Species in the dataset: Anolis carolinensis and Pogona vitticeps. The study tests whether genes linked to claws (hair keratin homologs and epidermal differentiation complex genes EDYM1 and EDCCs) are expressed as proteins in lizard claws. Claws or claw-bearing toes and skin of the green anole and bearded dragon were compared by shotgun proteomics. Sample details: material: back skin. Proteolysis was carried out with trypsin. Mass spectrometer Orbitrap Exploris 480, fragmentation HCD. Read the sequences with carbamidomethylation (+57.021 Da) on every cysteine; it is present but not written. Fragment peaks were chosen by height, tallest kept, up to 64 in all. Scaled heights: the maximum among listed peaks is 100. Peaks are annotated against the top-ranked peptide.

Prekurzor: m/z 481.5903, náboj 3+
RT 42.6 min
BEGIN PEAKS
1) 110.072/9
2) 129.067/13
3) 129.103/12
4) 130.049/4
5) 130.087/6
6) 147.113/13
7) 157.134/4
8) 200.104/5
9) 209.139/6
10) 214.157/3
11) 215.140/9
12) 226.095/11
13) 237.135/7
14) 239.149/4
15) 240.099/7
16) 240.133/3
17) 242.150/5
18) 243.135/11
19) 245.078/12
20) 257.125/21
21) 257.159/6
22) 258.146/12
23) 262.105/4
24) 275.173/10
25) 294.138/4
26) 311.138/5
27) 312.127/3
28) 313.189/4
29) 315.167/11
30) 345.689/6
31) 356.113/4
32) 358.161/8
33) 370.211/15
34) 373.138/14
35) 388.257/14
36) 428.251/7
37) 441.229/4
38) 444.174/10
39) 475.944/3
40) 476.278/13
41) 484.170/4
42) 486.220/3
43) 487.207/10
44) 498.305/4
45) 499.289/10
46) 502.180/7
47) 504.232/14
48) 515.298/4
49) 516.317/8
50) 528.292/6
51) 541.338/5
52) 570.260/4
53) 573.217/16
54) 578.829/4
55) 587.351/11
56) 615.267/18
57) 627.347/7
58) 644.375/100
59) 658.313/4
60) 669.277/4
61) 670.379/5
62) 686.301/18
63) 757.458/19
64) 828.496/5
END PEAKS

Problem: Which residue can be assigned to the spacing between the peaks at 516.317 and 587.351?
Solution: A residue mass of 71.037, that of alanine (A), matches the observed gap of 71.034.

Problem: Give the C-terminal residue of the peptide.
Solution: The residue is lysine (K).

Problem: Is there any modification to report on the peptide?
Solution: The answer is no.

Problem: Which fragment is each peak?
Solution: 147.11 y1 +K, 275.17 y2 +Q, 388.26 y3 +L, 516.32 y4 +Q, 587.35 y5 +A, 644.38 y6 +G, 757.46 y7 +L, 828.50 y8 +A, 243.14 b2 +IE, 358.16 b3 +D, 487.21 b4 +E, 615.27 b5 +Q, 686.30 b6 +A, 129.10 y1-H2O, 130.09 y1-NH3, 258.15 y2-NH3, 498.31 y4-H2O, 499.29 y4-NH3, 627.35 y6-NH3, 669.28 b6-NH3, 215.14 a2, 129.07 internal-GA, 200.10 internal-QA, 214.16 internal-QL-CO, 242.15 internal-QL, 245.08 internal-ED, 257.13 internal-GAQ, 313.19 internal-QAL, 370.21 internal-QLQ, 373.14 internal-DEQ, 444.17 internal-DEQA, 502.18 internal-EDEQ

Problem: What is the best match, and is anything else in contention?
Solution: IEDEQALGAQLQK
Chance of being right: 99%

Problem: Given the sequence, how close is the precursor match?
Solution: Theory gives m/z 481.5877; the error is then +5.4 ppm.

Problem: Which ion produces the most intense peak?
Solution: The ion y6 accounts for m/z 644.375: the last 6 residues (GAQLQK), charge 1+.

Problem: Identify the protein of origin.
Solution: Myosin-4-like (LOC110075059, A0ABM5FM93, Pogona vitticeps), residues 1097 to 1109; number of other genes with the same peptide: 3.